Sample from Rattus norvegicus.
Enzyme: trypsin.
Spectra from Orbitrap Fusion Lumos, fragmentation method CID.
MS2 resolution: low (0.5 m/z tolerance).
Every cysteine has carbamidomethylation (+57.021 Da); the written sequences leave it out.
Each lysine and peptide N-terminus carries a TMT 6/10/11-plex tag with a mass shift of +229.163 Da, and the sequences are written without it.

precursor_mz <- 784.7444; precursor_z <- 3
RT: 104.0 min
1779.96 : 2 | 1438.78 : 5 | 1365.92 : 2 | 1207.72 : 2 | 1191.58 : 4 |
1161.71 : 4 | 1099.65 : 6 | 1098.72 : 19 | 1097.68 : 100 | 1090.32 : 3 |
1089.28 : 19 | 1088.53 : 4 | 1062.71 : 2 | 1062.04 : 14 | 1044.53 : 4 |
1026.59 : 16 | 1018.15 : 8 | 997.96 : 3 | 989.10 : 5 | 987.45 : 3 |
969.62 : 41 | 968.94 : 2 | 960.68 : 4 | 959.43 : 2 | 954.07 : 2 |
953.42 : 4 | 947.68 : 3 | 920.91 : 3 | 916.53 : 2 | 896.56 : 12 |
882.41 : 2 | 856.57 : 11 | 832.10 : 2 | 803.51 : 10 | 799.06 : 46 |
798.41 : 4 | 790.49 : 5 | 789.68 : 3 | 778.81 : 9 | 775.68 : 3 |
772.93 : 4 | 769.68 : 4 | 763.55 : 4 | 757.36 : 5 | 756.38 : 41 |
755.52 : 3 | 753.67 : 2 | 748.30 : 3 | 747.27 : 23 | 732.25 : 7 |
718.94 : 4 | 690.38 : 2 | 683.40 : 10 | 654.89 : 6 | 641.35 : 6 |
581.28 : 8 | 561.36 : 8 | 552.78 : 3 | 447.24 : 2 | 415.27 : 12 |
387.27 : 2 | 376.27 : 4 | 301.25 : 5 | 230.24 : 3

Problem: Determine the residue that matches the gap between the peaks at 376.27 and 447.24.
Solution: The residue mass of alanine (A) is 71.04, which matches the gap of 70.97.

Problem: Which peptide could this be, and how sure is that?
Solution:
#1 ANPEDCAGFGKGENAK [0.99]

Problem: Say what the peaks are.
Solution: 301.25 = b_1; 376.27 = y_1; 387.27 = a_2; 415.27 = b_2; 447.24 = y_2; 552.78 = y_6(2+); 561.36 = y_3; 581.28 = y_7(2+); 641.35 = b_4; 654.89 = y_8(2+); 683.40 = y_9(2+); 690.38 = y_4; 718.94 = y_10(2+); 747.27 = y_5; 748.30 = y_5 13C; 756.38 = b_5; 757.36 = b_5 13C; 778.81 = prec-H2O(3+); 799.06 = y_11(2+); 803.51 = b_11(2+); 856.57 = y_12(2+); 896.56 = b_13(2+); 920.91 = y_13(2+); 953.42 = b_14(2+); 960.68 = y_14-H2O(2+); 969.62 = y_14(2+); 987.45 = b_7; 989.10 = b_15(2+); 1026.59 = y_15(2+); 1044.53 = b_8; 1161.71 = y_7; 1191.58 = b_9; 1365.92 = y_9

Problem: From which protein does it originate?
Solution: Microsomal glutathione S-transferase 1 (Mgst1, P08011), residues 45 to 60.